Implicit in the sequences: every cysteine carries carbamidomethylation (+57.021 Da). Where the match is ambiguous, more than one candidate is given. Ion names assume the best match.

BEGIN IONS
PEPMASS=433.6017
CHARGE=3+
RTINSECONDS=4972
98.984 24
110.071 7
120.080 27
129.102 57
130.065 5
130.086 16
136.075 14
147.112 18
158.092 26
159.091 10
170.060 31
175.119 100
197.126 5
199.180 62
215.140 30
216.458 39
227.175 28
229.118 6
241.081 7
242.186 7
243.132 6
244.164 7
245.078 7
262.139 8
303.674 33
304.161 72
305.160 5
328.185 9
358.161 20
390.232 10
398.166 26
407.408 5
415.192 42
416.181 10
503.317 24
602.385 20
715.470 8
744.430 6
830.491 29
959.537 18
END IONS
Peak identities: 147.11: y1 +K; 262.14: y2 +D; 390.23: y3 +K; 503.32: y4 +L; 602.39: y5 +V; 715.47: y6 +L; 830.49: y7 +D; 959.54: y8 +E; 227.18: b2 +LL; 129.10: y1-H2O; 130.09: y1-NH3; 199.18: a2; 328.19: int. DLV; 358.16: int. LED
Sequences that fit: {"LLLEDLVLKDK": "99%"}
PTMs: none; Bonds covered: 9 of 10; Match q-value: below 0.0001

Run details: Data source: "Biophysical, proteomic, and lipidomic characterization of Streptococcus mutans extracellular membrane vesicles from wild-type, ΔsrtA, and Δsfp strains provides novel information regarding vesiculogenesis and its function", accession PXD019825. The analysed material came from Streptococcus mutans serotype C. Sample conditions: material: cytoplasmic membrane; medium: Terleckyj defined medium; genotype: wild type. Proteins were digested with trypsin. Data were collected on Q Exactive HF.